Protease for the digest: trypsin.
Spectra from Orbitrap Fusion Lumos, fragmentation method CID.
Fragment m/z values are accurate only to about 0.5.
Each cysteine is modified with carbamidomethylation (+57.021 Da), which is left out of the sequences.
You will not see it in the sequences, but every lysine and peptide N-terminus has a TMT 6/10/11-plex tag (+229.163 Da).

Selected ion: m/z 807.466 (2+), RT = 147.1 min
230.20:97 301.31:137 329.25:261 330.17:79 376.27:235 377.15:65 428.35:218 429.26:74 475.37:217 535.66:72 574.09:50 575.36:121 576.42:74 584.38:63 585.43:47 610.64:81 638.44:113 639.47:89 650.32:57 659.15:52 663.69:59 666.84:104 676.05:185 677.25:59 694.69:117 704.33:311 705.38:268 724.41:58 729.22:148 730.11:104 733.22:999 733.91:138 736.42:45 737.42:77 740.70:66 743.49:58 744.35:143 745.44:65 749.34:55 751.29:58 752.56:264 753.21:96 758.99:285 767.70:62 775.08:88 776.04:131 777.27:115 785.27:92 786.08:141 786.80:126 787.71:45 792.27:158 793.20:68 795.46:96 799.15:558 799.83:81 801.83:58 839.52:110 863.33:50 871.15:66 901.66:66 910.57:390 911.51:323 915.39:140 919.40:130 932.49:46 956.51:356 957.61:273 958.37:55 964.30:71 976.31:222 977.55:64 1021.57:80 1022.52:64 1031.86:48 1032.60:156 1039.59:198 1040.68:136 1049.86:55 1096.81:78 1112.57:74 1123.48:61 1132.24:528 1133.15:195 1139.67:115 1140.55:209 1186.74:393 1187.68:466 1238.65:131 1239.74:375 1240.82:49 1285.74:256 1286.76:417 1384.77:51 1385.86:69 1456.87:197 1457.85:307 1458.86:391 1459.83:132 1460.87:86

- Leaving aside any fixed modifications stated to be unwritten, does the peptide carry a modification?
  No modifications to list.

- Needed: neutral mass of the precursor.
  Take the m/z, subtract 1.00728, multiply what remains by 2, and you get 1612.917 Da.

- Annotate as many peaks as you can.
  301.31 a1+; 329.25 b1+; 376.27 y1+; 377.15 y1+ isotope; 428.35 b2+; 429.26 b2+ isotope; 475.37 y2+; 575.36 b3+; 638.44 y3+; 704.33 b4+; 752.56 y4+; 910.57 y6+; 1021.57 y7-H2O+; 1039.59 y7+; 1040.68 y7+ isotope; 1139.67 b8+; 1186.74 y8+; 1238.65 b9+; 1285.74 y9+

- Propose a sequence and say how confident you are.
  * VVFETGNYVK: near certain, 99%